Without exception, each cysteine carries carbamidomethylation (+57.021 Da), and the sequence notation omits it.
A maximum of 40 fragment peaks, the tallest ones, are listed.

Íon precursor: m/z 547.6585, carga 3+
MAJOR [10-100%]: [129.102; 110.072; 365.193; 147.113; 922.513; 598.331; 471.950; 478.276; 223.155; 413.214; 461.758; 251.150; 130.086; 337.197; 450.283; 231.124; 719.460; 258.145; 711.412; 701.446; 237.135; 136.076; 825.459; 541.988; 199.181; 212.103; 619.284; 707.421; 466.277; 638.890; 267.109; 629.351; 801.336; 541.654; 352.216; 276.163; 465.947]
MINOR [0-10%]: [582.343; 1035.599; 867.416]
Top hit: AGVHIKLPNLGKHEK, firm, 99%
Mods: none
Monoisotopic mass: 1639.9522 Da
Intensity explained: 84%
Protein match: Creatine kinase B-type (CKB, P12277)
Taxon: Homo sapiens
Order not fixed by the main ion series: A1-V3, G11-K12, H13-E14
Fragment matches: 110.07 [imm H] | 129.10 [y1-H2O] | 130.09 [y1-NH3] | 147.11 [y1] | 212.10 [int(PN)] | 223.16 [int(HI-CO)] | 237.14 [int(VH)] | 251.15 [int(HI)] | 258.15 [y2-H2O] | 267.11 [int(HE)] | 337.20 [a4] | 365.19 [b4] | 413.21 [y3] | 450.28 [a5] | 461.76 [y8++] | 471.95 [y12+++] | 478.28 [b5] | 541.65 [precursor-H2O+++] | 541.99 [precursor-NH3+++] | 582.34 [y10++] | 598.33 [y5] | 638.89 [y11++] | 701.45 [b7-H2O] | 707.42 [y12++] | 711.41 [y6] | 719.46 [b7] | 825.46 [y7] | 922.51 [y8] | 1035.60 [y9]

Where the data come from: Material from Homo sapiens was analysed. The study examines PRMT5, a symmetric arginine dimethyltransferase, and its interacting nuclear and mitochondrial proteins in human cells, and evaluates arginine methylation of these partners. Peptides were produced with trypsin as the protease. Setup: Orbitrap Exploris 240, HCD.